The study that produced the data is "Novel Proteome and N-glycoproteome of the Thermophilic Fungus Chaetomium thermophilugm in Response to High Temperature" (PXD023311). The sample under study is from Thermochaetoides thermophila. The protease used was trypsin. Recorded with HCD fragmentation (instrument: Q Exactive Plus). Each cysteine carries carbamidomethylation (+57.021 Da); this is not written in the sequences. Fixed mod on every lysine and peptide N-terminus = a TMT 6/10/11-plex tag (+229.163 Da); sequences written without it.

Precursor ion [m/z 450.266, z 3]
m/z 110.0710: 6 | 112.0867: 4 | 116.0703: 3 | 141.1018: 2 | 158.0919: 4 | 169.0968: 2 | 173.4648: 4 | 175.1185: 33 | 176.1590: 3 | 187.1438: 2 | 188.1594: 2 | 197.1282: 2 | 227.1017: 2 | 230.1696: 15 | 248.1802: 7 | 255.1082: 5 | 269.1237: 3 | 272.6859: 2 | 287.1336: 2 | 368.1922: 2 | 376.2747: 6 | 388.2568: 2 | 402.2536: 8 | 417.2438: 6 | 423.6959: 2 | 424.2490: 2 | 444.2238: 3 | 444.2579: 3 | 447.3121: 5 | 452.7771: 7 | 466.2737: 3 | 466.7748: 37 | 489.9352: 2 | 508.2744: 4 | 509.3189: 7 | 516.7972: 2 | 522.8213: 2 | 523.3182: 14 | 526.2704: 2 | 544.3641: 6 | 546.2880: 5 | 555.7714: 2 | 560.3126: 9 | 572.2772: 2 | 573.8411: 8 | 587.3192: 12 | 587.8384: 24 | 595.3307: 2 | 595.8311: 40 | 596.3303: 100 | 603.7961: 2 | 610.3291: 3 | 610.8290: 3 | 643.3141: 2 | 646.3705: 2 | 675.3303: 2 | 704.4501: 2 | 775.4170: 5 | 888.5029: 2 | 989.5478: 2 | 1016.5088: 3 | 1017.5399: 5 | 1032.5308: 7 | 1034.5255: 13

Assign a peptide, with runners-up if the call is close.
SKEEIER - 0.99

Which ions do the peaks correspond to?
112.0867 imm R-NH3, 158.0919 y1-NH3, 175.1185 y1, 230.1696 cleaved tag, 287.1336 y2-NH3, 402.2536 b3++, 417.2438 y3, 444.2579 p-H2O+++, 466.7748 b4++, 516.7972 y6++, 523.3182 b5++, 546.2880 y4, 587.8384 b6++, 675.3303 y5

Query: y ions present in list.
y1, y3, y4, y5 and y6.

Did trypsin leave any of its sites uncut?
1, after K2.

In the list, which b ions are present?
b3, b4, b5 and b6.